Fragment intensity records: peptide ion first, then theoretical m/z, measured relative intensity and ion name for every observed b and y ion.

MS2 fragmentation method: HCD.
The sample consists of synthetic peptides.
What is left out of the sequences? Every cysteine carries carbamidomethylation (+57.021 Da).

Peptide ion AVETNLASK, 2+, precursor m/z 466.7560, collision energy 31
762.399 | 1000 "y7"
171.113 | 489 "b2"
633.357 | 280 "y6"
305.182 | 145 "y3"
234.145 | 119 "y2"
147.113 | 97 "y1"
532.309 | 78 "y5"
418.266 | 39 "y4"
300.155 | 36 "b3"
861.468 | 31 "y8"
431.237 | 28 "y8++"
401.203 | 14 "b4"

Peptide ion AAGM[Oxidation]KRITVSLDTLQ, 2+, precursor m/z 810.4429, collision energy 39
147.076 | 1000 "y1"
260.160 | 303 "y2"
143.081 | 170 "b2"
630.342 | 165 "b12++"
200.103 | 135 "b3"
1259.678 | 91 "b12"
516.287 | 79 "b10++"
631.334 | 68 "b6"
845.466 | 64 "b8"
944.535 | 53 "b9"
423.237 | 52 "b8++"
472.771 | 45 "b9++"
1031.567 | 45 "b10"
347.138 | 33 "b4"
572.829 | 27 "b11++"
744.419 | 26 "b7"
1145.652 | 20 "y10"
1144.651 | 20 "b11"
372.713 | 17 "b7++"
1360.725 | 14 "b13"
573.330 | 14 "y10++"

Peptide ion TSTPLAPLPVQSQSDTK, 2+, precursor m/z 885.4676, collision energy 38
989.490 | 1000 "y9"
1199.627 | 600 "y11"
665.310 | 350 "y6"
793.369 | 209 "y7"
248.160 | 184 "y2"
1270.664 | 125 "y12"
450.219 | 119 "y4"
1102.574 | 98 "y10"
578.278 | 83 "y5"
495.249 | 81 "y9++"
892.437 | 67 "y8"
147.113 | 45 "y1"
189.087 | 35 "b2"
500.271 | 32 "b5"
1383.748 | 31 "y13"
1480.801 | 28 "y14"
551.791 | 24 "y10++"
600.317 | 16 "y11++"
387.187 | 15 "b4"
635.836 | 11 "y12++"
290.135 | 8 "b3"
571.309 | 8 "b6"

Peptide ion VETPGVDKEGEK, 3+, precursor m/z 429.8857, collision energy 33
479.746 | 1000 "y9++"
861.431 | 271 "y8"
229.118 | 214 "b2"
705.341 | 169 "y6"
530.269 | 162 "y10++"
958.484 | 138 "y9"
147.113 | 112 "y1"
590.314 | 103 "y5"
431.219 | 87 "y8++"
333.177 | 85 "y3"
462.219 | 74 "y4"
804.410 | 70 "y7"
330.166 | 17 "b3"
402.709 | 14 "y7++"
594.791 | 11 "y11++"
276.155 | 11 "y2"
353.174 | 10 "y6++"
484.240 | 9 "b5"
295.661 | 8 "y5++"
478.240 | 3 "b9++"
698.336 | 3 "b7"
506.751 | 2 "b10++"

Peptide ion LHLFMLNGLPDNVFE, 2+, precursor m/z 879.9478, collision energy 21
720.320 | 1000 "y6"
1039.576 | 856 "b9"
295.129 | 693 "y2"
732.887 | 686 "b13++"
1464.767 | 265 "b13"
806.421 | 180 "b14++"
683.353 | 129 "b12++"
755.427 | 108 "b6"
869.470 | 88 "b7"
926.492 | 69 "b8"
642.343 | 67 "b5"
1365.698 | 50 "b12"
1004.468 | 48 "y9"
890.425 | 45 "y8"
394.197 | 38 "y3"
148.060 | 34 "y1"
251.150 | 33 "b2"
511.303 | 33 "b4"
364.234 | 30 "b3"
1251.655 | 25 "b11"
833.404 | 22 "y7"
1117.552 | 21 "y10"
508.240 | 20 "y4"
1248.593 | 12 "y11"
1136.629 | 11 "b10"
823.406 | 9 "y14++"
623.267 | 7 "y5"
626.331 | 5 "b11++"
1508.745 | 5 "y13"
1611.835 | 4 "b14"
1395.661 | 3 "y12"

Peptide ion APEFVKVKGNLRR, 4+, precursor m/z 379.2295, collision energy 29
481.625 | 1000 "y12+++"
449.274 | 631 "y11+++"
485.817 | 511 "y8++"
421.770 | 458 "y7++"
406.259 | 456 "y10+++"
608.885 | 391 "y10++"
372.235 | 385 "y6++"
535.351 | 299 "y9++"
673.407 | 232 "y11++"
175.119 | 115 "y1"
308.188 | 95 "y5++"
281.515 | 67 "y7+++"
324.214 | 65 "y8+++"
169.097 | 52 "b2"
615.369 | 17 "y5"
450.271 | 14 "b8++"
298.140 | 12 "b3"
743.464 | 8 "y6"
222.656 | 5 "y3++"
558.347 | 4 "y4"
842.532 | 4 "y7"
279.677 | 4 "y4++"
331.220 | 4 "y2"
544.277 | 4 "b5"
248.493 | 3 "y6+++"
970.627 | 3 "y8"
447.266 | 3 "b12+++"

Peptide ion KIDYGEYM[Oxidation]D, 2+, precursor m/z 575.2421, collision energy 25
869.404 | 1000 "b7"
706.341 | 567 "b6"
281.080 | 551 "y2"
508.723 | 447 "b8++"
444.144 | 354 "y3"
520.277 | 190 "b4"
357.213 | 175 "b3"
435.206 | 166 "b7++"
1016.439 | 139 "b8"
134.045 | 134 "y1"
793.271 | 102 "y6"
630.208 | 94 "y5"
242.186 | 71 "b2"
908.298 | 54 "y7"
577.298 | 53 "b5"
573.186 | 15 "y4"
353.674 | 12 "b6++"
1021.382 | 10 "y8"

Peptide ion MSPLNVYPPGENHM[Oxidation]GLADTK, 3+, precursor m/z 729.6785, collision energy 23
691.822 | 1000 "y13++"
773.354 | 982 "y14++"
879.909 | 406 "y16++"
984.978 | 227 "y18++"
248.160 | 222 "y2"
642.328 | 218 "b6"
822.888 | 208 "y15++"
936.451 | 104 "y17++"
219.080 | 88 "b2"
805.391 | 84 "b7"
643.296 | 84 "y12++"
429.217 | 71 "b4"
1382.637 | 50 "y13"
543.260 | 45 "b5"
1028.494 | 42 "y19++"
970.438 | 21 "b18++"
1285.584 | 15 "y12"
147.113 | 13 "y1"
316.133 | 12 "b3"

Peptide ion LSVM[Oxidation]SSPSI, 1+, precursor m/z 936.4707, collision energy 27
316.187 | 1000 "y3"
447.227 | 910 "b4"
621.291 | 531 "b6"
403.219 | 315 "y4"
637.286 | 220 "y6"
300.192 | 216 "b3"
534.259 | 187 "b5"
736.355 | 140 "y7"
805.376 | 96 "b8"
718.344 | 73 "b7"
201.123 | 58 "b2"
219.134 | 56 "y2"
823.387 | 26 "y8"

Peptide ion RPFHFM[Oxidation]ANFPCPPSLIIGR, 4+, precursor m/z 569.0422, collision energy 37
509.240 | 1000 "b8++"
755.477 | 859 "y7"
852.530 | 605 "y8"
582.774 | 604 "b9++"
426.769 | 412 "y8++"
658.425 | 299 "y6"
416.700 | 229 "b6++"
538.288 | 197 "b4"
452.218 | 183 "b7++"
378.242 | 166 "y7++"
175.119 | 165 "y1"
571.393 | 165 "y5"
458.309 | 163 "y4"
1017.472 | 162 "b8"
343.182 | 118 "b5++"
685.357 | 116 "b5"
345.224 | 106 "y3"
1164.541 | 75 "b9"
401.230 | 66 "b3"
254.161 | 61 "b2"
232.140 | 38 "y2"
832.392 | 36 "b6"

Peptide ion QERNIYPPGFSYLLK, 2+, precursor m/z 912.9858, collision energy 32
804.400 | 1000 "b6"
1021.572 | 397 "y9"
260.197 | 263 "y2"
645.317 | 201 "b11++"
147.113 | 181 "y1"
373.281 | 115 "y3"
641.337 | 111 "b5"
901.453 | 106 "b7"
601.801 | 101 "b10++"
783.391 | 96 "b13++"
1289.627 | 93 "b11"
1452.691 | 89 "b12"
924.519 | 85 "y8"
726.849 | 85 "b12++"
451.230 | 74 "b7++"
1055.527 | 70 "b9"
1202.595 | 67 "b10"
528.253 | 67 "b4"
528.267 | 67 "b9++"
1565.775 | 65 "b13"
536.344 | 62 "y4"
623.376 | 62 "y5"
839.933 | 45 "b14++"
784.435 | 39 "y13++"
1184.635 | 39 "y10"
414.210 | 37 "b3"
1678.859 | 31 "b14"
827.466 | 31 "y7"
1411.762 | 19 "y12"
770.445 | 14 "y6"
499.756 | 7 "b8++"
848.956 | 7 "y14++"
998.505 | 5 "b8"
258.108 | 4 "b2"

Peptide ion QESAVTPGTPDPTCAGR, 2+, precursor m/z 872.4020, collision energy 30
1128.510 | 1000 "y11"
661.309 | 516 "y6"
1229.558 | 356 "y12"
873.388 | 254 "y8"
258.108 | 116 "b2"
416.178 | 101 "b4"
564.759 | 99 "y11++"
1328.626 | 92 "y13"
175.119 | 80 "y1"
515.246 | 64 "b5"
616.294 | 64 "b6"
1031.458 | 63 "y10"
615.283 | 58 "y12++"
1486.695 | 57 "y15"
345.140 | 53 "b3"
1399.663 | 43 "y14"
232.140 | 36 "y2"
974.436 | 35 "y9"
776.336 | 28 "y7"

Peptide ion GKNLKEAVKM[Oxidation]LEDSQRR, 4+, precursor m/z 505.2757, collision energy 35
273.659 | 1000 "y4++"
186.124 | 476 "b2"
525.753 | 369 "y8++"
611.660 | 354 "y15+++"
452.236 | 351 "y7++"
558.316 | 345 "b10++"
739.375 | 310 "y12++"
589.801 | 268 "y9++"
175.119 | 259 "y1"
535.951 | 231 "y13+++"
331.172 | 213 "y5++"
674.854 | 189 "y11++"
803.422 | 168 "y13++"
393.536 | 164 "y9+++"
300.167 | 153 "b3"
546.311 | 141 "y4"
573.645 | 139 "y14+++"
395.694 | 109 "y6++"
413.251 | 106 "b4"
639.335 | 94 "y10++"
450.238 | 87 "y11+++"
840.494 | 85 "b8"
741.425 | 77 "b7"
371.216 | 62 "b7++"
541.346 | 49 "b5"
426.559 | 48 "y10+++"
670.388 | 40 "b6"
335.698 | 38 "b6++"
493.252 | 37 "y12+++"
661.338 | 31 "y5"
420.751 | 22 "b8++"
563.294 | 22 "b15+++"
736.893 | 21 "b13++"
230.143 | 18 "y3++"
615.328 | 18 "b16+++"
331.220 | 12 "y2"
903.464 | 11 "y7"
654.358 | 10 "y16+++"
410.241 | 10 "b11+++"
491.597 | 8 "b13+++"
271.176 | 8 "b5++"
350.838 | 8 "y8+++"

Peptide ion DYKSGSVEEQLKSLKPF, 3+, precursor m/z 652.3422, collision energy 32
263.139 | 1000 "y2"
774.917 | 291 "y14++"
166.086 | 165 "y1"
719.445 | 86 "y6"
846.944 | 82 "b15++"
838.965 | 73 "y15++"
731.401 | 67 "y13++"
494.225 | 66 "b4"
391.234 | 61 "y3"
591.350 | 57 "y5"
832.529 | 38 "y7"
866.389 | 34 "b8"
737.346 | 31 "b7"
726.354 | 31 "b13++"
498.219 | 30 "b9++"
407.193 | 28 "b3"
702.890 | 27 "y12++"
279.098 | 26 "b2"
782.896 | 21 "b14++"
545.319 | 20 "y9++"
1123.490 | 20 "b10"
1089.630 | 18 "y9"
360.226 | 17 "y6++"
659.374 | 16 "y11++"